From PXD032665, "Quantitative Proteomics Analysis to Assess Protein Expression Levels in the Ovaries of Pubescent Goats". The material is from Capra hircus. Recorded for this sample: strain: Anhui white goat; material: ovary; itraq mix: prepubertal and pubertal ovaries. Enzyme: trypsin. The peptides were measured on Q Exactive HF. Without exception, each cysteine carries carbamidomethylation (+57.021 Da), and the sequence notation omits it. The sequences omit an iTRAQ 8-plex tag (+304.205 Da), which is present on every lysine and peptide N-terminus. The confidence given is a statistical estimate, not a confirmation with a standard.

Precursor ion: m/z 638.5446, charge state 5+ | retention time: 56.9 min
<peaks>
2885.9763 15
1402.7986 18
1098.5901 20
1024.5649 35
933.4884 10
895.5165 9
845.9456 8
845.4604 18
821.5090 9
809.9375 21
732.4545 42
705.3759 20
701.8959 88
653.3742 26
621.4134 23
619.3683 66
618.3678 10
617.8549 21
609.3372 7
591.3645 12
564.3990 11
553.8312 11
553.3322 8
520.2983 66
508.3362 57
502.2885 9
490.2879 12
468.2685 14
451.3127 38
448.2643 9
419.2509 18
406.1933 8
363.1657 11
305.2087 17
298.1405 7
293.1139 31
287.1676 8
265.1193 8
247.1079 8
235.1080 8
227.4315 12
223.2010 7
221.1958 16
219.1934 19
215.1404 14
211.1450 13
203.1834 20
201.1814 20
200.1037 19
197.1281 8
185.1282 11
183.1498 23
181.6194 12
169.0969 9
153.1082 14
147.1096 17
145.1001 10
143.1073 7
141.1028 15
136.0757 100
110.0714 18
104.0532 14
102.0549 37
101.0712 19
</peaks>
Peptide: TNVLYELAQYASEPAEQEQLRK
Probability: 0.98
Mods: only the fixed ones
Calculated monoisotopic mass: 3187.6975 Da
Backbone bonds with an ion: 12 of 21
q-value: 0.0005
Residues the ladder does not order: T1-N2, L7-Y10, S12-E13, Q17-R21
Fragment annotation:
451.3127: y1
553.3322: y6^2
617.8549: y7^2
653.3742: y8^2
1402.7986: y9
701.8959: y9^2
468.2685: y9^3
809.9375: y11^2
845.4604: y12^2
520.2983: b2
619.3683: b3
732.4545: b4
895.5165: b5
1024.5649: b6
609.3372: y7-NH3^2
502.2885: b2-H2O
141.1028: int PA-CO
169.0969: int PA
185.1282: int LA
200.1037: int AQ
235.1080: int YA
265.1193: int YE-CO
293.1139: int YE
298.1405: int EPA
363.1657: int AQY
406.1933: int LYE
101.0712: Q immonium
102.0549: E immonium
136.0757: Y immonium